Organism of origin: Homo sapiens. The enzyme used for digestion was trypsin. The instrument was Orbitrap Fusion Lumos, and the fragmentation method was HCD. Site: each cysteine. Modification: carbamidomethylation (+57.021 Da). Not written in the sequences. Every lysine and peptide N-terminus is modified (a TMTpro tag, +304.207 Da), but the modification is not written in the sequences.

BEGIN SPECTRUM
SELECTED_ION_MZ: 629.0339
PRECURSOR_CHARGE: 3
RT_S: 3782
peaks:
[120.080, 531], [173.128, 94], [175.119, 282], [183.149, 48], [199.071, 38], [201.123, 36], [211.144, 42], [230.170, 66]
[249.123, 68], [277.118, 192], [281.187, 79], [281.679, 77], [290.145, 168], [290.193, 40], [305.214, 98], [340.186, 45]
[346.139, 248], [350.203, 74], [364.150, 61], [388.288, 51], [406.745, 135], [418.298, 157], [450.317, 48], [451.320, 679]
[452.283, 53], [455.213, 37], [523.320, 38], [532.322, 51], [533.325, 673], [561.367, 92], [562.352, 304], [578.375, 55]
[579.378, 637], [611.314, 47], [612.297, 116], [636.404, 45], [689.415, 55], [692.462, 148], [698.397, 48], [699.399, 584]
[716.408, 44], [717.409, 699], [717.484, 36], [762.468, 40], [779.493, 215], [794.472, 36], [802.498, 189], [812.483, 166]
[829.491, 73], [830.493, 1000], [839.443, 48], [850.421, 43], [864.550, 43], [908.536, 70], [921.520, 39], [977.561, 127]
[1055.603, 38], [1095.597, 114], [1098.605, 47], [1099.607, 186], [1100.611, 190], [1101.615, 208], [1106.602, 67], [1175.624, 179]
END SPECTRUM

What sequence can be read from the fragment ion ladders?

The 3+ precursor at m/z 629.0339 corresponds to a neutral mass of 1884.080 Da.

The y series goes from the C-terminus, and its starting value is water plus a proton (19.018):
y1 451.320: +432.302 = K(+304.21)
y2 579.378: +128.058 = Q
y3 692.462: +113.084 = L/I
y4 779.493: +87.031 = S
y5 908.536: +129.043 = E
y6 1055.603: +147.067 = F
From the last y ion up to MH+: 829.48 = a gap of unknown composition

Series: b; read from: N-terminus; start: a proton (1.007):
b1 418.298: +417.291 = L/I with the terminal +304.21
b2 533.325: +115.027 = D
b4 717.409: +184.084 = a gap that fits P + S (order open)
b5 830.493: +113.084 = L/I
b6 977.561: +147.068 = F
b7 1106.602: +129.041 = E

Result: LD<gap 184.084>LFESLQK, incomplete where a mass is shown. L = Leu or Ile.

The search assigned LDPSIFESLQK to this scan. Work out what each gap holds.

184.084 = PS (calculated 184.085)
Its calculated mass is 1884.085 Da, and the precursor gives 1884.080.

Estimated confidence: 99%
Annotated peaks:
120.080 immonium F
173.128 internal SI-CO
201.123 internal SI
249.123 internal FE-CO
277.118 internal FE
281.679 y(2)-NH3++
290.193 y(2)++
305.214 whole tag
346.139 internal FES-H2O
364.150 internal FES
418.298 b(1)+
451.320 y(1)+
533.325 b(2)+
561.367 y(2)-H2O+
562.352 y(2)-NH3+
579.378 y(2)+
689.415 a(4)+
692.462 y(3)+
699.399 b(4)-H2O+
717.409 b(4)+
762.468 y(4)-NH3+
779.493 y(4)+
802.498 a(5)+
812.483 b(5)-H2O+
830.493 b(5)+
908.536 y(5)+
977.561 b(6)+
1055.603 y(6)+
1106.602 b(7)+
1175.624 b(8)-H2O+